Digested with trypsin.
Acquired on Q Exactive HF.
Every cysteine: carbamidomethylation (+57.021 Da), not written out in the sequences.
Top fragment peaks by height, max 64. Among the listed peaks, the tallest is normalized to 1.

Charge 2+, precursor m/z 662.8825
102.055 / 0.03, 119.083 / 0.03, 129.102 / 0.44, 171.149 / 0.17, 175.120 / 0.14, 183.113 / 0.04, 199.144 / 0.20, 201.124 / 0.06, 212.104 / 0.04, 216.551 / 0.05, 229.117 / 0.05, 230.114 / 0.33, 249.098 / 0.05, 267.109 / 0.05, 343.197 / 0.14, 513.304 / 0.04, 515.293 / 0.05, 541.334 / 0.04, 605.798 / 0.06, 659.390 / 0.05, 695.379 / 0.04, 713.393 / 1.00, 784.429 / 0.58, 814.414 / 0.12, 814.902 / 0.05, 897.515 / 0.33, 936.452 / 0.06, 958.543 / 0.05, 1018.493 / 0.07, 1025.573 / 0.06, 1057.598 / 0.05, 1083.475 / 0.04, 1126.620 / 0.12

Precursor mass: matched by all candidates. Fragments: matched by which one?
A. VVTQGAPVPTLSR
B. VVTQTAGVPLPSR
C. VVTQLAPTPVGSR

(C)

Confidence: almost certain
Fragment ions:
171.149	a(2)
175.120	y(1)
183.113	internal VT-H2O
199.144	b(2)
201.124	internal VT
212.104	internal TQ-H2O
230.114	internal TQ
343.197	internal TQL
515.293	y(5)
541.334	b(5)
695.379	y(7)-H2O
713.393	y(7)
784.429	y(8)
897.515	y(9)
1025.573	y(10)
1126.620	y(11)